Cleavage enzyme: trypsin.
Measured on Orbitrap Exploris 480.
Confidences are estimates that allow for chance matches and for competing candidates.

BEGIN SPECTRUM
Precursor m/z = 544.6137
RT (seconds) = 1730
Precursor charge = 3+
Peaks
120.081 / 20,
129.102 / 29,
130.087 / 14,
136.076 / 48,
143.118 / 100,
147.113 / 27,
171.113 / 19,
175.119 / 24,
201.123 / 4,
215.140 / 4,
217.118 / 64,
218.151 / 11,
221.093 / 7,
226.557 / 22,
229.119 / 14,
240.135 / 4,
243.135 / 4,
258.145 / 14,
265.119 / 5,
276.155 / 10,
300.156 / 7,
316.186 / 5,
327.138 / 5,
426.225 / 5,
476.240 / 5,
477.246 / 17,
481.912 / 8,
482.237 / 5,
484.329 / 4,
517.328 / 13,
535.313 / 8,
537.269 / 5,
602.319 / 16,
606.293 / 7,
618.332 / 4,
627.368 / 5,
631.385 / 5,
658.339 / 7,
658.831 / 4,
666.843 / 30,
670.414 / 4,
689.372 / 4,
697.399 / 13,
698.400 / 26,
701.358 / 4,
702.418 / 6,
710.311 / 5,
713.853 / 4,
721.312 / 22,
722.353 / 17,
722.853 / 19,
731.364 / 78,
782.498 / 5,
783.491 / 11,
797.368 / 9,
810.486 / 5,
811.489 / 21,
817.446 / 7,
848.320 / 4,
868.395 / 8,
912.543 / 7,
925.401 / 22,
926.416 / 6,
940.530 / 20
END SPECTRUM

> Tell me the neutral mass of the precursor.
1630.819 Da, where the mass equals 3 times (m/z − 1.00728).

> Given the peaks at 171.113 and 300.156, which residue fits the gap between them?
The gap comes to 129.043. The residue that fits is glutamate (E), residue mass 129.043.

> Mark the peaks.
- y1 +R, 175.119
- y3 +NH, 426.225
- y7++, 477.246
- y9++ +LH, 602.319
- y10++ +E, 666.843
- y11++ +E, 731.364
- b2 +GI, 171.113
- b3 +E, 300.156
- y8-NH3++, 537.269
- y11-H2O++, 722.353
- y11-NH3++, 722.853
- a2, 143.118

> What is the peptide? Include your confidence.
GIEELHREIENHR
Est. probability: 99%

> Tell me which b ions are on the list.
b2 and b3.

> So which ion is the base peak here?
The peak at m/z 143.118 is assigned to a2, which represents the first 2 residues (GI), charge 1+, minus CO.

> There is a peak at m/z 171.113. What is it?
Peak m/z 171.113 -> b2: the first 2 residues (GI), charge 1+.

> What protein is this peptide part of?
LAO/AO transport system ATPase (Ferpe_1614, H9UDT0), residues 244 to 256.